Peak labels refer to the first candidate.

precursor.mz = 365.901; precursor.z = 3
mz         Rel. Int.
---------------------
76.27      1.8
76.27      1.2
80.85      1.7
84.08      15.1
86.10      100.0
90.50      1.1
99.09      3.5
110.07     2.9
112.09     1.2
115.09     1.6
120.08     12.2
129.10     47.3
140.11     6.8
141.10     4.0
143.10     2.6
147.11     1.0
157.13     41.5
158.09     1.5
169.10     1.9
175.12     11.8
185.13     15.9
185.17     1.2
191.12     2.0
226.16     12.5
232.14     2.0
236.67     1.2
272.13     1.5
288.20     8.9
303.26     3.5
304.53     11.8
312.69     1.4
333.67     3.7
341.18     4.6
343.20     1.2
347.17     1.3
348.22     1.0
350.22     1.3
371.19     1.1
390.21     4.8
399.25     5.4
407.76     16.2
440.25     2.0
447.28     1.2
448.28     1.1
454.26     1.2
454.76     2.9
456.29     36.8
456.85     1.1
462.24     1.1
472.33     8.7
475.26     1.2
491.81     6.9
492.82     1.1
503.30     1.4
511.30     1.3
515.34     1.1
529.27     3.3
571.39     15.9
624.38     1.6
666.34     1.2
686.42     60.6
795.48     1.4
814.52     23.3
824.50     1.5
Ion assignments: 175.12 y1 | 288.20 y2 | 472.33 y3 | 236.67 y3²⁺ | 571.39 y4 | 686.42 y5 | 814.52 y6 | 407.76 y6²⁺ | 456.29 y7²⁺ | 304.53 y7³⁺ | 491.81 y8²⁺ | 185.13 b2 | 624.38 b6 | 312.69 b6²⁺ | 158.09 y1-NH3 | 399.25 y6-NH3²⁺ | 447.28 y7-H2O²⁺ | 157.13 a2 | 141.10 internal AP-CO | 169.10 internal AP | 226.16 internal PK | 341.18 internal PKD | 440.25 internal PKDV | 84.08 imm K-NH3 | 86.10 imm L/I | 112.09 imm R-NH3
Top candidate: LAPKDVK(prop)IR
Match confidence: 0.90
Other possibilities: nothing close
Molecular formula: C50H90N14O13 | Matched intensity: 76% | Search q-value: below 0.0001 | Species: Homo sapiens

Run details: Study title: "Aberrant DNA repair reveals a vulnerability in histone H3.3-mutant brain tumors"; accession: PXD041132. This one is from Homo sapiens. Experimental condition: strain: U2OS; material: cells (histone gel bands from total extract). Digestion: trypsin. Precursors were fragmented using HCD; instrument: Q Exactive HF.